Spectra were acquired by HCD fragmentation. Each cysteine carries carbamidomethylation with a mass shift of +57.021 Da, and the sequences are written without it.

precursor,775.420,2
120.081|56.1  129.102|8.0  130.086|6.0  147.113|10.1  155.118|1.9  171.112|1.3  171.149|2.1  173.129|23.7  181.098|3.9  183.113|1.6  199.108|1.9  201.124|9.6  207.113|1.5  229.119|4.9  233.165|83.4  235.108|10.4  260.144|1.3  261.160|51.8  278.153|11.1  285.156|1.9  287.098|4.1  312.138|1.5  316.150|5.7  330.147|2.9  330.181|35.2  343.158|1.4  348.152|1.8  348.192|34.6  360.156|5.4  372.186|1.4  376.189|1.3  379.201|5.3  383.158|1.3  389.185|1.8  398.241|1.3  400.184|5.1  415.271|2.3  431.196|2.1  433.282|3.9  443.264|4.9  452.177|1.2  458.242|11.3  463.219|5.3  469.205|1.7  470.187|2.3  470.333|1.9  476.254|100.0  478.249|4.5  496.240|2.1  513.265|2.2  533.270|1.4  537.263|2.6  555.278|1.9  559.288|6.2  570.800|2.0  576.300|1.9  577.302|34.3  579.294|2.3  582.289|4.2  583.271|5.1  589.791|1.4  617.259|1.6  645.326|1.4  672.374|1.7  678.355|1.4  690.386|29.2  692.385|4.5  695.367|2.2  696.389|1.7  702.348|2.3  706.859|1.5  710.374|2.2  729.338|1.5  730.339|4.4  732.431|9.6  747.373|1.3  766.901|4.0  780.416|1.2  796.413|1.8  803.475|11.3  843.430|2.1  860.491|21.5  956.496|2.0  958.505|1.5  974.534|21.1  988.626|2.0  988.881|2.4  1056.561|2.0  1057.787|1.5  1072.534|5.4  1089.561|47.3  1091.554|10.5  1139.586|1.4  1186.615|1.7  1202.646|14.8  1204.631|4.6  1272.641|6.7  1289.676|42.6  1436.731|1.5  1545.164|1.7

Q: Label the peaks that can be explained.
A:
y_1 147.11
y_2 278.15
y_3 379.20
y_4 476.25
y_5 577.30
y_6 690.39
y_7 803.48
y_8 860.49
y_9 974.53
y_10 1089.56
y_11 1202.65
y_12 1289.68
b_2 261.16
b_3 348.19
b_5 576.30
b_7 747.37
y_1-H2O 129.10
y_1-NH3 130.09
y_2-H2O 260.14
y_4-H2O 458.24
y_5-H2O 559.29
y_6-H2O 672.37
y_10-NH3 1072.53
y_12-NH3 1272.64
b_3-H2O 330.18
b_4-H2O 443.26
b_7-NH3 730.34
b_8-NH3 843.43
a_2 233.17
precursor-NH3^2+ 766.90
internal GL 171.11
internal SI-CO 173.13
internal TP-H2O 181.10
internal SI-H2O 183.11
internal TP 199.11
internal SI 201.12
internal FS-CO 207.11
internal ID 229.12
internal FS 235.11
internal NGL 285.16
internal DNG 287.10
internal PTM-H2O 312.14
internal SID 316.15
internal PTM 330.15
internal NGLL 398.24
internal IDNG 400.18
internal TPTM 431.20
internal FSID 463.22
imm F 120.08

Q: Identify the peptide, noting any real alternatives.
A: LFSIDNGLLTPTMK
Estimated confidence: 0.99

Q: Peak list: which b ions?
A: b2, b3, b5 and b7.

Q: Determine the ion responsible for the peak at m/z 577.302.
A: What appears at m/z 577.302 is y_5, namely the last 5 residues (TPTMK), charge 1+.

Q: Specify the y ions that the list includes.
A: y1, y2, y3, y4, y5, y6, y7, y8, y9, y10, y11 and y12.

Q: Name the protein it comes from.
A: Long-chain-fatty-acid--CoA ligase 1 (ACSL1, P33121), residues 662 to 675.